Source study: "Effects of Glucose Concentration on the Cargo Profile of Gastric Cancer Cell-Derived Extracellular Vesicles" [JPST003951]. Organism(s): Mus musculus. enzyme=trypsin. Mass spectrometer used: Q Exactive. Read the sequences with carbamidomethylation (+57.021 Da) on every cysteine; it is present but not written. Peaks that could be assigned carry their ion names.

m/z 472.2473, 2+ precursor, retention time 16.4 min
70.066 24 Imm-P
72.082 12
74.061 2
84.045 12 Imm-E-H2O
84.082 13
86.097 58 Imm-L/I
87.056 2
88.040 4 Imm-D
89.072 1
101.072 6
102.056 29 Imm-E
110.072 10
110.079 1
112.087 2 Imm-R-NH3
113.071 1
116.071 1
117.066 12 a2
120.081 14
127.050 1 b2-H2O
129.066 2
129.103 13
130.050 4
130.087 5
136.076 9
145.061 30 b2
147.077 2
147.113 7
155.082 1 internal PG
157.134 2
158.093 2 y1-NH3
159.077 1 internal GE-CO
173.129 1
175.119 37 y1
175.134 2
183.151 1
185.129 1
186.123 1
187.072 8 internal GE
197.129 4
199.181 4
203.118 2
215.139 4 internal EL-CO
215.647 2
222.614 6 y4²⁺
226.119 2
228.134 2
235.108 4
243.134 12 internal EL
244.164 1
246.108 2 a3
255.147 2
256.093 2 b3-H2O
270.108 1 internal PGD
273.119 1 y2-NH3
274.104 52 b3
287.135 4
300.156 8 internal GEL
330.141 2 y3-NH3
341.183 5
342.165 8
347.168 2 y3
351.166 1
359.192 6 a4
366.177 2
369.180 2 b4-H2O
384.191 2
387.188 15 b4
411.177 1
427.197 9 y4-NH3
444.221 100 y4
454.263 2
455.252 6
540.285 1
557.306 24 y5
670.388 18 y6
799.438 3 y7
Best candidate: SGELLPGDR
Chance of being right: 0.99
Modified residues: none; Formula: C39H66N12O15; Error: +3.2 ppm; Matched intensity: 75%; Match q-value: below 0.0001; Source protein: InaD-like protein (Patj, Q63ZW7); Measured neutral mass: 942.480 Da; Order not shown by the fragments: S1-G2, G7-D8